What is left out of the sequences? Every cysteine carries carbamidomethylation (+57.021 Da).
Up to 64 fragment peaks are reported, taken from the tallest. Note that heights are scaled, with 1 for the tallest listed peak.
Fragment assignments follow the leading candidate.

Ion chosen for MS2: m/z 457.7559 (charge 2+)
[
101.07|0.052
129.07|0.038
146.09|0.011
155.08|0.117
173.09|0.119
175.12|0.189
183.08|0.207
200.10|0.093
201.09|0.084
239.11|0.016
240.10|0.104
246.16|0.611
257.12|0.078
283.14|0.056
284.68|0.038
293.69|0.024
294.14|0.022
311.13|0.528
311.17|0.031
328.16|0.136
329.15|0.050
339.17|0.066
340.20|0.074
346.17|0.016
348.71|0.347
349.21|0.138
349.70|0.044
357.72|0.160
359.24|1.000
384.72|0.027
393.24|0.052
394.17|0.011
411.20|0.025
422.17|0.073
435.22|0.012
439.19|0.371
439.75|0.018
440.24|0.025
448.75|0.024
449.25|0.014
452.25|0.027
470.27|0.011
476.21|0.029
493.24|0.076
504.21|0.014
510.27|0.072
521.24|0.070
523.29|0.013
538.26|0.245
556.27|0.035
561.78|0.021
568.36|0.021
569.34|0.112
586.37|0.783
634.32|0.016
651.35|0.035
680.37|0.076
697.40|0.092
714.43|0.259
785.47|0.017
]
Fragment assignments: {"175.12": "y(1)", "246.16": "y(2)", "359.24": "y(3)", "586.37": "y(5)", "293.69": "y(5)++", "714.43": "y(6)", "357.72": "y(6)++", "785.47": "y(7)", "393.24": "y(7)++", "201.09": "b(2)", "329.15": "b(3)", "556.27": "b(5)", "569.34": "y(5)-NH3", "697.40": "y(6)-NH3", "384.72": "y(7)-NH3++", "183.08": "b(2)-H2O", "311.13": "b(3)-H2O", "439.19": "b(4)-H2O", "538.26": "b(5)-H2O", "651.35": "b(6)-H2O", "173.09": "a(2)", "448.75": "prec-H2O++", "449.25": "prec-NH3++", "200.10": "int AQ", "257.12": "int QQ", "328.16": "int AQQ", "101.07": "immonium Q"}
First choice: EAQQVLAR
Estimated probability: 99%
Formula: C38H67N13O13
Calculated monoisotopic mass: 913.4981 Da
Precursor mass error: -1.0 ppm
Bond coverage: 6 of 7

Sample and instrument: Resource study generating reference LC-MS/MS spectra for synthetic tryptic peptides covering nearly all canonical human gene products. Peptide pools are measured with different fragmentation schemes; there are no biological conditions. Conditions of this sample: run type: standard. Method used for fragmentation: HCD. Material: synthetic peptides.